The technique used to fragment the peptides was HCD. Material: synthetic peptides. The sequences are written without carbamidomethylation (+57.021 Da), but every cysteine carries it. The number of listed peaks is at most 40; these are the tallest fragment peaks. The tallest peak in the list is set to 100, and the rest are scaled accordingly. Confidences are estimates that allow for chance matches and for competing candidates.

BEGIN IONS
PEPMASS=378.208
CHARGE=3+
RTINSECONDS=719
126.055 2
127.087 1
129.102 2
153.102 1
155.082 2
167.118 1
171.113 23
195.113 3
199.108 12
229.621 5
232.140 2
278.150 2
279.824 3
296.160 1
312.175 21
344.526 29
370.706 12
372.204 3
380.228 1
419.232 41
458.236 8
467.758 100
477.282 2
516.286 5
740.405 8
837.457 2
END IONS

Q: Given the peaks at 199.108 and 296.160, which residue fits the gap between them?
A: The spacing comes out at 97.052. That corresponds to proline (P), residue mass 97.053.

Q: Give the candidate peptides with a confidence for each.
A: TPPPPGKPEGR (99%)

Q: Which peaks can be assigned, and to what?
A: 467.758 y(9)++, 419.232 y(8)++, 344.526 y(10)+++, 171.113 a(2), 312.175 y(9)+++, 199.108 b(2), 370.706 y(7)++, 740.405 y(7), 458.236 y(4), 516.286 y(10)++, 229.621 y(4)++, 372.204 precursor-H2O+++, 279.824 y(8)+++, 195.113 internal PP, 232.140 y(2), 477.282 internal PPPGK, 155.082 internal PG, 837.457 y(8), 278.150 b(3)-H2O, 296.160 b(3), 380.228 internal PPGK, 167.118 internal PP-CO, 127.087 internal PG-CO